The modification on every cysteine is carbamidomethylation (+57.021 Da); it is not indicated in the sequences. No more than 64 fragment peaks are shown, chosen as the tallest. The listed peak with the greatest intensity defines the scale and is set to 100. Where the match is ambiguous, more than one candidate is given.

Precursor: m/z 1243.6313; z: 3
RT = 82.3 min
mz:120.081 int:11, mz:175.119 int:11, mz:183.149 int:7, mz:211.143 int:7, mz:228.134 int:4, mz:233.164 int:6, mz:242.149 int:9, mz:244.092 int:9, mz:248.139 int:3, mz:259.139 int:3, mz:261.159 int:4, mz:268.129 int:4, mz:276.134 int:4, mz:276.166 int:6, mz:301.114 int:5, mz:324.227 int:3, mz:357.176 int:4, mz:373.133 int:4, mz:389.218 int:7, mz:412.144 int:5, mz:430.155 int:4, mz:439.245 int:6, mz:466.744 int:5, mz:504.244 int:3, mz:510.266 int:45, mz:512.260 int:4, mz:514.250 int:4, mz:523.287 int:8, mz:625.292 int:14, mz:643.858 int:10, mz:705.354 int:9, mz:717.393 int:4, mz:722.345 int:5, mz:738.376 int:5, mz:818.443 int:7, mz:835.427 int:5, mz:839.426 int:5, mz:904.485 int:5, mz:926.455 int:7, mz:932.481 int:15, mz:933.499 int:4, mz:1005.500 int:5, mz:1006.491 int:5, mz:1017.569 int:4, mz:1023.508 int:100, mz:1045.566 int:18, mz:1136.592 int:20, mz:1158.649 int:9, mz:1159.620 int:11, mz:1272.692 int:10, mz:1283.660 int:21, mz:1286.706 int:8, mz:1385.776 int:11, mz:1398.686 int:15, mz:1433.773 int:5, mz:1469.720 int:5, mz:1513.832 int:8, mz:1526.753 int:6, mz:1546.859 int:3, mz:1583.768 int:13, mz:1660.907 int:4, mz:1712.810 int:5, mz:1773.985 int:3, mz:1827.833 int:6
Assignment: AGVPLLDEHINLLQFLQDEGGADFLPSTIDAYTR
Match probability: 0.99
PTMs: none | Elemental formula: C168H258N42O54 | Precursor mass error: -0.3 ppm | Backbone bonds with an ion: 24 of 33 | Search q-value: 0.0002 | Protein: Glutamate mutase epsilon subunit (glmE, Q73KI2) | Location: 67-100 | Order not shown by the fragments: A1-V3, P4-H9, N11-L12, A31-Y32
Interpreted peaks:
mz:120.081 int:11 F immonium, mz:175.119 int:11 y1, mz:183.149 int:7 int(PL-CO), mz:211.143 int:7 int(PL), mz:228.134 int:4 b3, mz:233.164 int:6 int(FL-CO), mz:242.149 int:9 int(LQ), mz:244.092 int:9 int(QD), mz:248.139 int:3 int(QF-CO), mz:259.139 int:3 y2-NH3, mz:261.159 int:4 int(FL), mz:268.129 int:4 ?, mz:276.134 int:4 int(QF), mz:276.166 int:6 y2, mz:301.114 int:5 int(GGAD), mz:324.227 int:3 int(PLL), mz:357.176 int:4 int(LQD), mz:373.133 int:4 int(QDE), mz:389.218 int:7 int(LQF), mz:412.144 int:5 ?, mz:430.155 int:4 int(QDEG), mz:439.245 int:6 ?, mz:466.744 int:5 b9^2, mz:504.244 int:3 int(FLQD), mz:510.266 int:45 y4, mz:512.260 int:4 y9^2, mz:514.250 int:4 int(PSTID), mz:523.287 int:8 b10^2, mz:625.292 int:14 y5, mz:643.858 int:10 ?, mz:705.354 int:9 int(PLLDEH), mz:717.393 int:4 ?, mz:722.345 int:5 ?, mz:738.376 int:5 y6, mz:818.443 int:7 ?, mz:835.427 int:5 ?, mz:839.426 int:5 y7, mz:904.485 int:5 a9, mz:926.455 int:7 y8, mz:932.481 int:15 b9, mz:933.499 int:4 ?, mz:1005.500 int:5 y9-H2O, mz:1006.491 int:5 y9-NH3, mz:1017.569 int:4 a10, mz:1023.508 int:100 y9, mz:1045.566 int:18 b10, mz:1136.592 int:20 y10, mz:1158.649 int:9 ?, mz:1159.620 int:11 ?, mz:1272.692 int:10 b12, mz:1283.660 int:21 y11, mz:1286.706 int:8 ?, mz:1385.776 int:11 b13, mz:1398.686 int:15 y12, mz:1433.773 int:5 ?, mz:1469.720 int:5 y13, mz:1513.832 int:8 b14, mz:1526.753 int:6 y14, mz:1546.859 int:3 ?, mz:1583.768 int:13 y15, mz:1660.907 int:4 b15, mz:1712.810 int:5 y16, mz:1773.985 int:3 b16, mz:1827.833 int:6 y17

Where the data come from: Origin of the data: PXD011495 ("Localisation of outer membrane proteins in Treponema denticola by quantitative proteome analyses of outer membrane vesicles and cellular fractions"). Sample: Treponema denticola ATCC 35405. Sample conditions: strain: ATCC 35405. The enzyme used for digestion was trypsin. Which instrument? Q Exactive.